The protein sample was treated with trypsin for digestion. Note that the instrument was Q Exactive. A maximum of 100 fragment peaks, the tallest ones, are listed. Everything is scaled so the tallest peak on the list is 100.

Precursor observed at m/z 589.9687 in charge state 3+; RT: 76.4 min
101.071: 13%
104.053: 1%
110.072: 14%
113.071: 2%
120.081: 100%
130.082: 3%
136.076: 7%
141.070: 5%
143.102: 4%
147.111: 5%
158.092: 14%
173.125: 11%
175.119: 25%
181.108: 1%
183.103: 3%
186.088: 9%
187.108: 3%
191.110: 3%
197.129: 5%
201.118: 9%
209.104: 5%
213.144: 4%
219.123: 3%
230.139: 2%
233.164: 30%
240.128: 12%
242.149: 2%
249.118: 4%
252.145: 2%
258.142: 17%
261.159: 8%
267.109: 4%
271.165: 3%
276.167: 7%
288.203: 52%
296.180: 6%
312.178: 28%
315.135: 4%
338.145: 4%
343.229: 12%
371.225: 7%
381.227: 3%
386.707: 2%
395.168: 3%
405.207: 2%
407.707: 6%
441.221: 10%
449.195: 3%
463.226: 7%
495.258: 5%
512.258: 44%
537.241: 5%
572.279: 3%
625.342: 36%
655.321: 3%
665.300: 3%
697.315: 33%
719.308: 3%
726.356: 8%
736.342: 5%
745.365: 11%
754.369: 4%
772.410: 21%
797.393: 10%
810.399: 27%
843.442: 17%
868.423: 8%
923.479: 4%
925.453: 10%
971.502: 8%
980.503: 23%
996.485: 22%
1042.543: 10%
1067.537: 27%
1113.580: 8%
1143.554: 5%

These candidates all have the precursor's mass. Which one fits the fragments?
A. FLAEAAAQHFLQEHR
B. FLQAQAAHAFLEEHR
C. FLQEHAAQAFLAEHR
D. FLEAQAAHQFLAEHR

C
Matched b and y ions by option: 6 for A, 6 for B, 21 for C and 14 for D.

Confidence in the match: 99%
Annotation: 120.081 imm. F, 512.258 y4, 625.342 y5, 233.164 a2, 312.178 y2, 175.119 y1, 996.485 b9, 772.410 y6, 843.442 y7, 158.092 y1-NH3, 110.072 imm. H, 101.071 imm. Q, 745.365 y13-H2O++, 925.453 b8, 797.393 b7, 1042.543 y9, 441.221 y3, 1113.580 y10, 261.159 b2, 971.502 y8, 726.356 b6, 463.226 b8++, 1143.554 b10, 209.104 internal HA, 754.369 y13++, 338.145 internal EHA, 267.109 internal EH, 395.168 internal QEH, 655.321 b5, 572.279 b10++, 386.707 y6++, 242.149 internal LQ, 181.108 internal HA-CO
Apparently also in the isolation window: ISGLIYEETR, 2+, precursor 590.81. Ions: 276.167 y2, 405.207 y3, 697.315 y5, 810.399 y6, 923.479 y7, 980.503 y8, 1067.537 y9